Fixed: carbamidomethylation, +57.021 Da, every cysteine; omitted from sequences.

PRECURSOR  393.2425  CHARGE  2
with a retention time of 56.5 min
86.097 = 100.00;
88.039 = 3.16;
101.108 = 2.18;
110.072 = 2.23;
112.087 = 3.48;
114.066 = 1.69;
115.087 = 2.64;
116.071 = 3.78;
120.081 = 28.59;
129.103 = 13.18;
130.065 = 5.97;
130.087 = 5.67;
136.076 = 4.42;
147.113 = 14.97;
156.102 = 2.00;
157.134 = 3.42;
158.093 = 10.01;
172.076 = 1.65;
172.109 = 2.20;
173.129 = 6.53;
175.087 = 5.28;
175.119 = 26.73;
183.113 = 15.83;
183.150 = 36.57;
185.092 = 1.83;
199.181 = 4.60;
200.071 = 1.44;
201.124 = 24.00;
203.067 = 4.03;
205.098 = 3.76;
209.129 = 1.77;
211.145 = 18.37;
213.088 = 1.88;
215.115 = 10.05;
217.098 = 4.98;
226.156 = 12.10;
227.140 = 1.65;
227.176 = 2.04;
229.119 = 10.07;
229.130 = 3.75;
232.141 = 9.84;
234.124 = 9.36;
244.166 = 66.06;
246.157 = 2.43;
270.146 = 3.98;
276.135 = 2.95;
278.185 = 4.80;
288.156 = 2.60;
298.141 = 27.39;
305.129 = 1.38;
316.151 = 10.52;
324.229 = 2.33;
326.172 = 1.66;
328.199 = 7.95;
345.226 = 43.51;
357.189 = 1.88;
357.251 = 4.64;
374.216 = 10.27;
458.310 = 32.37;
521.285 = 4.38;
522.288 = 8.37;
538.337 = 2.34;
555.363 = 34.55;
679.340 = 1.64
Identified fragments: 147.113 (y1 +K) | 244.166 (y2 +P) | 357.251 (y3 +I) | 229.119 (b2 +ID) | 316.151 (b3 +S) | 129.103 (y1-H2O) | 130.087 (y1-NH3) | 226.156 (y2-H2O) | 227.140 (y2-NH3) | 298.141 (b3-H2O) | 201.124 (a2) | 288.156 (a3) | 324.229 (IIP internal) | 86.097 (Imm-L/I) | 88.039 (Imm-D) | 101.108 (Imm-K)
Ranking:
1) IDSIIPK: good, 95%
Formula: C36H64N8O11; Calculated monoisotopic mass: 784.4695 Da; Mass error: +1.3 ppm; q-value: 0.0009; Taxon: Fusobacterium nucleatum; Measured neutral mass: 784.470 Da; Order not fixed by the main ion series: I1-D2
Likely interfering peptide: IDPIIGR (2+, m/z 392.24): 175.119 (y1) | 232.141 (y2) | 326.172 (b3) | 345.226 (y3) | 458.310 (y4) | 555.363 (y5)

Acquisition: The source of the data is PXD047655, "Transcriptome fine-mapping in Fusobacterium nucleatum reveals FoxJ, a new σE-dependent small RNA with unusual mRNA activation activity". Sample organism: Fusobacterium nucleatum subsp. nucleatum ATCC 23726. Protease for the digest: trypsin. The instrument was Orbitrap Fusion, and the fragmentation method was HCD.